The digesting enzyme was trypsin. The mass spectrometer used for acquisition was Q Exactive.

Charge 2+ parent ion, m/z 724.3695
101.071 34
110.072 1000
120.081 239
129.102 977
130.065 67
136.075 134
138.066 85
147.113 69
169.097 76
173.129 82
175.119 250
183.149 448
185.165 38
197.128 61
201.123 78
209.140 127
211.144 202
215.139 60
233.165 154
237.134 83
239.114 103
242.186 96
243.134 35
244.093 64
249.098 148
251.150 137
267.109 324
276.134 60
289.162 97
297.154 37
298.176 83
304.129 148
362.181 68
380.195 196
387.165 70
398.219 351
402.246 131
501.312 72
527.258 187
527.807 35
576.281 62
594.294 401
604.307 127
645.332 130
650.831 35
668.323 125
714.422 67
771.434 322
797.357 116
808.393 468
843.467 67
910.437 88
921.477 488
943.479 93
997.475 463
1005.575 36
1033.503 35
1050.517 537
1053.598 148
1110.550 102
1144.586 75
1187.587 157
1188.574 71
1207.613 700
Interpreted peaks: y1 +R at 175.12 | y3 +GG at 289.16 | y4 +I at 402.25 | y6 +NE at 645.33 | y7 +Y at 808.39 | y8 +I at 921.48 | y9 +E at 1050.52 | y10 +H at 1187.59 | y10 2+ at 594.29 | y11 2+ +L at 650.83 | b3 +FLH at 398.22 | b4 +E at 527.26 | y9-NH3 at 1033.50 | a2 at 233.17 | internal EI-CO at 215.14 | internal HE-CO at 239.11 | internal EI at 243.13 | internal NE at 244.09 | internal HE-H2O at 249.10 | internal LH at 251.15 | internal HE at 267.11 | internal LHE-H2O at 362.18 | internal LHE at 380.20 | imm H at 110.07 | imm F at 120.08 | imm Y at 136.08
Potential peptides:
- FLHEIYNEIGGR - 99%
Molecular formula: C66H98N18O19
Theoretical neutral mass: 1446.7256 Da
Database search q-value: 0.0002
Measured neutral mass: 1446.724 Da
Residues whose order the peaks leave open: N7-E8